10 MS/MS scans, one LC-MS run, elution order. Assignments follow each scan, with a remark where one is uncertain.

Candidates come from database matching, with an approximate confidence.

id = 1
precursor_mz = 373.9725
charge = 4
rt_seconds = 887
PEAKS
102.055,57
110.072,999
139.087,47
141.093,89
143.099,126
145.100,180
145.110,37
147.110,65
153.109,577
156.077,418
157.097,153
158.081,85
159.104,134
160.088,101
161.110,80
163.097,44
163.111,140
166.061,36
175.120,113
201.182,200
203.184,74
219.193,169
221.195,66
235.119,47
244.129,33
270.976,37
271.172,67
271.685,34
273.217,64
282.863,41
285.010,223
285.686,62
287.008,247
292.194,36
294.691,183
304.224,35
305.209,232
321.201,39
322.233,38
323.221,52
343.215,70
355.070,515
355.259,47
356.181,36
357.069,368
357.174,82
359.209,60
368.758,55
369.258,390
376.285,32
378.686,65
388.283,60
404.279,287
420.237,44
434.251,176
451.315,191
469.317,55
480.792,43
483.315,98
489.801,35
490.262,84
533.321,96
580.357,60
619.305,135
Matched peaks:
y1 +R 175.120
y4 +DSL 490.262
y5 +E 619.305
y6++ +H 378.686
b1++ +[iTRAQ8plex]-K[iTRAQ8plex] 369.258
b2+++ +H 292.194
y2-NH3 271.172
immonium E 102.055
immonium H 110.072
Leading candidate: [iTRAQ8plex]-K[iTRAQ8plex]HEDSLR
Conf.: 0.40
Close rivals: none in contention

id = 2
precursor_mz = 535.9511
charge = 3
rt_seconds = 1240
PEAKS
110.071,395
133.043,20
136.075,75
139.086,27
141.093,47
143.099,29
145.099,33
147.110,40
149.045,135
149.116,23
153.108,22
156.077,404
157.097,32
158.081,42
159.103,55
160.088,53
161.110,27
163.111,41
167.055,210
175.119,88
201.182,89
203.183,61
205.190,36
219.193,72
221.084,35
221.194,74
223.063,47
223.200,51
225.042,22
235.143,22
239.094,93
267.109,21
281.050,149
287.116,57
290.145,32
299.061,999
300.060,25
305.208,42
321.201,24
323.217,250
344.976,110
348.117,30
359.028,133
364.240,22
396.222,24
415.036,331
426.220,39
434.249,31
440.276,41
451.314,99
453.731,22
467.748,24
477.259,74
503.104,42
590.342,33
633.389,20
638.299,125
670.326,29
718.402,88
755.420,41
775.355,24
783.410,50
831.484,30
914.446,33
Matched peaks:
y1 +R 175.119
y3 +NH 426.220
y5 +PD 638.299
y6 +H 775.355
b2 +[iTRAQ8plex]-GD 477.259
b3 +L 590.342
b4 +Q 718.402
b5 +I 831.484
immonium H 110.071
Leading candidate: [iTRAQ8plex]-GDLQIHPDNHR
Conf.: 0.80
Close rivals: none in contention

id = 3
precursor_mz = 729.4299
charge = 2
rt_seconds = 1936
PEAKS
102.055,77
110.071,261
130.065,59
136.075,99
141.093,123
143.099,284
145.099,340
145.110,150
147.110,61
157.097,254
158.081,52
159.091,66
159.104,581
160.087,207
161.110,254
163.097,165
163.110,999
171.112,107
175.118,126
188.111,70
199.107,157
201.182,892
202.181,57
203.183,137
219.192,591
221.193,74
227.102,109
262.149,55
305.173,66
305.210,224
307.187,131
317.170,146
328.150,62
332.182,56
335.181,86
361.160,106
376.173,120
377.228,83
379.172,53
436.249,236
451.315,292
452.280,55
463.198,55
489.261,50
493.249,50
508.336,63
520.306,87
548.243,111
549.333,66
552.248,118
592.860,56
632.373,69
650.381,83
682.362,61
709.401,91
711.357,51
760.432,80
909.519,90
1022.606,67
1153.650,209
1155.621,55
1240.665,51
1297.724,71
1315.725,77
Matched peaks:
y1 +K[iTRAQ8plex] 451.315
y6 909.519
y7 +L 1022.606
b1 +[iTRAQ8plex]-M 436.249
b2 +L 549.333
b3 +T 650.381
b3-H2O 632.373
whole tag 305.210
Leading candidate: [iTRAQ8plex]-MLTVGSNK[iTRAQ8plex]
Conf.: 0.80
Close rivals: none in contention

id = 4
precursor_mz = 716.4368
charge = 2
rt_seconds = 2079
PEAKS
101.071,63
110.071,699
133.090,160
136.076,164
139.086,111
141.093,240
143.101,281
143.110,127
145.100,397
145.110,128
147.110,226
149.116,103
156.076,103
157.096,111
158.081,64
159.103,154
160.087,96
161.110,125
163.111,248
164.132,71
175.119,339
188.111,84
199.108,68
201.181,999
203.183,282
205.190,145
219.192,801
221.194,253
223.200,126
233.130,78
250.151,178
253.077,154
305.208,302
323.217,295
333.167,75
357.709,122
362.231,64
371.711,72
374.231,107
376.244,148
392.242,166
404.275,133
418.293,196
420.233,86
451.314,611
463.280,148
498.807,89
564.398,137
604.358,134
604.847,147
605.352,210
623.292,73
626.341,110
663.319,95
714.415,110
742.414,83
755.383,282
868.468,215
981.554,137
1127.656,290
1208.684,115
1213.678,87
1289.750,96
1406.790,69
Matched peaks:
y1 +K[iTRAQ8plex] 451.314
y2 +L 564.398
b1 +[iTRAQ8plex]-S 392.242
b3 +FS 626.341
b4 +E 755.383
b5 +L 868.468
b6 +L 981.554
whole tag 305.208
Leading candidate: [iTRAQ8plex]-SFSELLK[iTRAQ8plex]
Conf.: 0.50
Close rivals: [iTRAQ8plex]-STFDLLK[iTRAQ8plex], probability 0.10

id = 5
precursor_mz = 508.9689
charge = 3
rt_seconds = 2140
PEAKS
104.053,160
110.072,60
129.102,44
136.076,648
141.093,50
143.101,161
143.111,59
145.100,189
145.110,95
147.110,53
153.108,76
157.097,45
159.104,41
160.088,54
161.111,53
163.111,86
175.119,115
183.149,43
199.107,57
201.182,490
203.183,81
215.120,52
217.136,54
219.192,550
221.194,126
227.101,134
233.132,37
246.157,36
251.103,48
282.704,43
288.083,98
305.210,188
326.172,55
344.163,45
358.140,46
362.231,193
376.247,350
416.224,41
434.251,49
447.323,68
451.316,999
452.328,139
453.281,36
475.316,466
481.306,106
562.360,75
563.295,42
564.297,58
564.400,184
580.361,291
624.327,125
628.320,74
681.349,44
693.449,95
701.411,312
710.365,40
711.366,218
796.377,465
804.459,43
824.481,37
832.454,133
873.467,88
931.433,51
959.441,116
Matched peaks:
y1 +K[iTRAQ8plex] 451.316
y2 +E 580.361
y3 +I 693.449
y4 +M 824.481
b1 +[iTRAQ8plex]-A 376.247
b2 +V 475.316
b4 +PE 701.411
b5 +M 832.454
a2 447.323
a5 804.459
int VPE 326.172
int PEM 358.140
immonium M 104.053
whole tag 305.210
Leading candidate: [iTRAQ8plex]-AVPEMIEK[iTRAQ8plex]
Conf.: 0.90
Close rivals: none in contention

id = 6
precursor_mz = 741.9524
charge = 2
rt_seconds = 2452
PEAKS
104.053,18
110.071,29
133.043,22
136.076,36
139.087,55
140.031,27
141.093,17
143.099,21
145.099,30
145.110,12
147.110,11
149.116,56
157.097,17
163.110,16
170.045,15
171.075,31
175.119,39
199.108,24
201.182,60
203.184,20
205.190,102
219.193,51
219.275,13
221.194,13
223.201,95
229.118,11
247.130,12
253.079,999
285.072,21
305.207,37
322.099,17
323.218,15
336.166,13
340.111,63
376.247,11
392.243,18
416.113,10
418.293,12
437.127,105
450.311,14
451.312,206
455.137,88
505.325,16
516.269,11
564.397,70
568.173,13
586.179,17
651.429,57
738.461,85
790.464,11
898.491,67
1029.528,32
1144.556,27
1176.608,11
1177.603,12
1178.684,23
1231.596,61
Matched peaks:
y1 +K[iTRAQ8plex] 451.312
b1 +[iTRAQ8plex]-S 392.243
b2 +I 505.325
b5 +LGD 790.464
Leading candidate: [iTRAQ8plex]-SILGDIEK[iTRAQ8plex]
Conf.: 0.40
Close rivals: none in contention

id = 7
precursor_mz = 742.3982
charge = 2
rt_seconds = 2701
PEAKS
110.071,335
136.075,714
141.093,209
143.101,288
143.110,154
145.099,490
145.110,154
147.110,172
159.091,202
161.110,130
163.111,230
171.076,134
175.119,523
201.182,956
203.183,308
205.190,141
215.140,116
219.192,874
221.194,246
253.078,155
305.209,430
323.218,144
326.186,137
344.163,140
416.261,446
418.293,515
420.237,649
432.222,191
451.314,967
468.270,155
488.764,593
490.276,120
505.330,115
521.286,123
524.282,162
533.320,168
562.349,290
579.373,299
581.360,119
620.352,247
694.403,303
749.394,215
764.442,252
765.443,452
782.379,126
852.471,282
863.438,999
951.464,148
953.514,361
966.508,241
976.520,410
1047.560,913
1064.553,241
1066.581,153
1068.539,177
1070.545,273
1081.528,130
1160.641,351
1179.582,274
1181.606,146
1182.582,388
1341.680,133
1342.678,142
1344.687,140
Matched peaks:
y1 +R 175.119
y3 +LQ 416.261
y7 951.464
y8 +L 1064.553
b1 +[iTRAQ8plex]-D 420.237
b2 +L 533.320
b5 +WAY 953.514
b6 +D 1068.539
b7 +L 1181.606
a2 505.330
immonium Y 136.075
immonium W 159.091
Leading candidate: [iTRAQ8plex]-DLWAYDLQR
Conf.: 0.75
Close rivals: none in contention
Another precursor seems to contribute: [iTRAQ8plex]-LSDENLALITSADQK[iTRAQ8plex] (3+), giving y1 451.314, y2 579.373, b3 620.352, y3 694.403, b4 749.394, y4 765.443, y5 852.471, b5 863.438, b6 976.520, b7 1047.560, b8 1160.641

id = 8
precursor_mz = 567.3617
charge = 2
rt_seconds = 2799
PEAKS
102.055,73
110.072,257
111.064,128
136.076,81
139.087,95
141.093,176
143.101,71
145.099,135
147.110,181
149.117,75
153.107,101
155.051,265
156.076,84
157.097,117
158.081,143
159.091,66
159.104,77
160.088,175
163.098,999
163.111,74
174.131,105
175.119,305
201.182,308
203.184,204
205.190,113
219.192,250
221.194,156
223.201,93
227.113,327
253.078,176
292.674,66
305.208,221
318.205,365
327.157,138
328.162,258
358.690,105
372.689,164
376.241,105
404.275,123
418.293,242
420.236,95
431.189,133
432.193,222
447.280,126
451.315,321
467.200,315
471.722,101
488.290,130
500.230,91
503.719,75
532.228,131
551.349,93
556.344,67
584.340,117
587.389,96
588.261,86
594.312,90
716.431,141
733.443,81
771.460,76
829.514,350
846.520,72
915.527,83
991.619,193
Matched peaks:
y1 +R 175.119
y5 587.389
y6 +E 716.431
b1 +[iTRAQ8plex]-L 418.293
b4 +ESV 733.443
b5 +L 846.520
immonium E 102.055
Leading candidate: [iTRAQ8plex]-LESVLIR
Conf.: 0.75
Close rivals: none in contention

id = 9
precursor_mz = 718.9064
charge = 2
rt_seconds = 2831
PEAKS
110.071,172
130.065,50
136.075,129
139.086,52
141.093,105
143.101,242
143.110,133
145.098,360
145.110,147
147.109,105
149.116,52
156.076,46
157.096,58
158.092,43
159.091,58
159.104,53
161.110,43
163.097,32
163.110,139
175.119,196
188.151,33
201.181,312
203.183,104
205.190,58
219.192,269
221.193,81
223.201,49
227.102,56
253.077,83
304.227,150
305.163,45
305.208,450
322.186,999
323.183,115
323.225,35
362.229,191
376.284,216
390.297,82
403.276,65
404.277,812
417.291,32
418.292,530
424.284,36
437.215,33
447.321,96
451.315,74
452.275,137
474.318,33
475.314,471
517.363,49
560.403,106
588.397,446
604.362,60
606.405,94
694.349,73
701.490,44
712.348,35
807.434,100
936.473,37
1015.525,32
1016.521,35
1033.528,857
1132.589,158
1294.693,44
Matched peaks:
y1 +R 175.119
y2 +F 322.186
y3 +D 437.215
y6 +GSI 694.349
y7 +L 807.434
y8 +E 936.473
y9 +P 1033.528
b1 +[iTRAQ8plex]-V 404.277
y1-NH3 158.092
y2-NH3 305.163
y9-H2O 1015.525
a1 376.284
y9-H2O 13C 1016.521
Leading candidate: [iTRAQ8plex]-VPELGSIDFR
Conf.: 0.95
Close rivals: none in contention

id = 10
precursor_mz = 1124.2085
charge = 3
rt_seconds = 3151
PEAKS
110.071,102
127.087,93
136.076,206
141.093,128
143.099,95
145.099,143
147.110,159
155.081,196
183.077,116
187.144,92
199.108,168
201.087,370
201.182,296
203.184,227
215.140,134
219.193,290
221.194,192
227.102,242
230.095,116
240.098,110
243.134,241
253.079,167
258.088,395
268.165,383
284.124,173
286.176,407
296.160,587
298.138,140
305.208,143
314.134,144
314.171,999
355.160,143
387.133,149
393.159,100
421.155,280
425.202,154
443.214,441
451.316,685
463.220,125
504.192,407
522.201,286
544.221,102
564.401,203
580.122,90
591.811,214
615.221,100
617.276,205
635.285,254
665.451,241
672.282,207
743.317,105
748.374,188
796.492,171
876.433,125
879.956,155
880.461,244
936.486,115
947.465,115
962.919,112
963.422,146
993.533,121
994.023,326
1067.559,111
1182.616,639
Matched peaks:
y1 +K[iTRAQ8plex] 451.316
y2 +L 564.401
y3 +T 665.451
y4 +M 796.492
y7 +PC[Carbamidomethyl]E 1182.616
y7++ 591.811
b2 +[Acetyl]-GT 201.087
b3 +L 314.171
b4 +E 443.214
y6-H2O 1067.559
b2-H2O 183.077
b3-H2O 296.160
b4-H2O 425.202
a3 286.176
int PTD 314.134
int EQP 355.160
int PC[Carbamidomethyl]E 387.133
int PC[Carbamidomethyl]Y 421.155
int PC[Carbamidomethyl]YT 522.201
int PTDTE 544.221
int PC[Carbamidomethyl]YTL 635.285
int PTDTEQ 672.282
int PC[Carbamidomethyl]YTLI 748.374
immonium Y 136.076
Leading candidate: [Acetyl]-GTLEQPC[Carbamidomethyl]YTLIQAPTDTEQPC[Carbamidomethyl]EMTLK[iTRAQ8plex]
Conf.: 0.90
Close rivals: none in contention

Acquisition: Source organism: Penaeus vannamei. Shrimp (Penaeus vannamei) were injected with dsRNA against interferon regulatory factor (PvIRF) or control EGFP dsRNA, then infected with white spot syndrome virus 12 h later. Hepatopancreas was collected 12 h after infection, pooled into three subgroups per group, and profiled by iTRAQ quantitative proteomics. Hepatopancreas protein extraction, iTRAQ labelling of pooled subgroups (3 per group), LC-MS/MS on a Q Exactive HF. Experimental condition: material: hepatopancreas; treatment: white spot syndrome virus infection; time: 12 h post infection. The protease here was trypsin. The peptides were measured on Q Exactive HF.